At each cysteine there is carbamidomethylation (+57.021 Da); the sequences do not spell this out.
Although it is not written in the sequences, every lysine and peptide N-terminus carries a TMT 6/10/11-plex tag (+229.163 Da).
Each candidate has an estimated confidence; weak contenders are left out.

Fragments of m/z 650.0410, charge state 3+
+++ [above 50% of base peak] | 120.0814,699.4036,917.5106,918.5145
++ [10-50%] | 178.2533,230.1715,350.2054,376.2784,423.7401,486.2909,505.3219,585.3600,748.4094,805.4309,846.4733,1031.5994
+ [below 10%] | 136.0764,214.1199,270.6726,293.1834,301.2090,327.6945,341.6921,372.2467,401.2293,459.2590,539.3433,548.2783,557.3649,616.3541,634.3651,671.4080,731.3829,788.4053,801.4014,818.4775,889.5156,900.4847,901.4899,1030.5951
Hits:
1) AANVNFAILGNEEK (confidence 0.99)
PTMs: only the fixed ones
Backbone bonds with an ion: 13 of 13
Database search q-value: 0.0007
Protein's organism: Desulfitobacterium hafniense
Neutral mass: 1947.101 Da
Fragment annotation:
120.0814 Imm-F
214.1199 int. NV
230.1715 whole tag
301.2090 b1
372.2467 b2
376.2784 y1
486.2909 b3
505.3219 y2
557.3649 a4
585.3600 b4
616.3541 y3-18
634.3651 y3
671.4080 a5
699.4036 b5
731.3829 y4-17
748.4094 y4
788.4053 y5-17
805.4309 y5
818.4775 a6
846.4733 b6
889.5156 a7
900.4847 b7-17
901.4899 y6-17
917.5106 b7
918.5145 y6
1030.5951 b8
1031.5994 y7

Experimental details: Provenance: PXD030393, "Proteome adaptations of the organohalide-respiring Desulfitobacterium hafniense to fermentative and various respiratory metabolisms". Taxonomy: Desulfitobacterium hafniense DCB-2. Proteins were digested with trypsin. Instrument used: Orbitrap Fusion Lumos. Fragmentation used: HCD.